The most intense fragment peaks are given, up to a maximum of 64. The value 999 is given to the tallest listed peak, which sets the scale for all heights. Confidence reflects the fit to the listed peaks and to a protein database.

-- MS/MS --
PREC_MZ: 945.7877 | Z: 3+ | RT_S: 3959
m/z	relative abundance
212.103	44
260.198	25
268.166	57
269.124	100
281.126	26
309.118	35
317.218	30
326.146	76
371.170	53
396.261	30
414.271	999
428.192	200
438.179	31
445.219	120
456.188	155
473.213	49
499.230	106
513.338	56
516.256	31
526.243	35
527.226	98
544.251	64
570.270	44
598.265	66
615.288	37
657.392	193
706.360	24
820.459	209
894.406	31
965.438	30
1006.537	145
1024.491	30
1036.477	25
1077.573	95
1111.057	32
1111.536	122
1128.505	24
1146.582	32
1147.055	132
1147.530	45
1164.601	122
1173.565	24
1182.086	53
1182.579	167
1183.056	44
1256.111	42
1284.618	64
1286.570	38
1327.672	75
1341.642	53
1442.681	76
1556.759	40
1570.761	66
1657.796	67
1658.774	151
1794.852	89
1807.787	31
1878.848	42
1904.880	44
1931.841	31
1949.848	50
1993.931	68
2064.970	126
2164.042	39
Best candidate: GPNGFAAGVAAQHSQDYSAWYGSVPGLK
Chance of being right: 99%
Mass error: +0.0 ppm
Matched intensity: 69%
Bond coverage: 22 of 27
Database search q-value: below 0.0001
Protein match: Pyruvate dehydrogenase E1 component subunit beta (SMACR_01215, A0A8S8ZN94)
Location: 165-192
Precursor neutral mass: 2834.341 Da
Residues the ladder does not order: G1-N3, A11-Q12, G22-S23, L27-K28
Ion assignments: 212.103 int. PN, 260.198 y2, 268.166 int. PGL, 269.124 b3, 309.118 b4-NH3, 317.218 y3, 326.146 b4, 396.261 y4-H2O, 414.271 y4, 445.219 a5, 456.188 b5-NH3, 473.213 b5, 513.338 y5, 516.256 a6, 526.243 b6-H2O, 527.226 b6-NH3, 544.251 b6, 598.265 b7-NH3, 615.288 b7, 657.392 y7, 820.459 y8, 1006.537 y9, 1024.491 b12-NH3, 1077.573 y10, 1146.582 y11-H2O, 1164.601 y11, 1173.565 y23-NH3++, 1182.086 y23++, 1327.672 y12, 1442.681 y13, 1570.761 y14, 1657.796 y15, 1794.852 y16, 1904.880 y17-H2O, 1993.931 y18, 2064.970 y19, 2164.042 y20

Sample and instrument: Species sampled: Sordaria macrospora. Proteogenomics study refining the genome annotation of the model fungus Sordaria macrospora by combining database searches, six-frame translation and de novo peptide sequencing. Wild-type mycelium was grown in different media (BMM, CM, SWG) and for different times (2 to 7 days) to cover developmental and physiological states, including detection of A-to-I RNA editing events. Sample conditions: strain: R19027 (wild type); genotype: wild type; genome: PRJNA391581; material: mycelium; time: 7 days; medium: BMM liquid medium; method: trypsin digestion, pH 8. The peptides result from digestion with trypsin.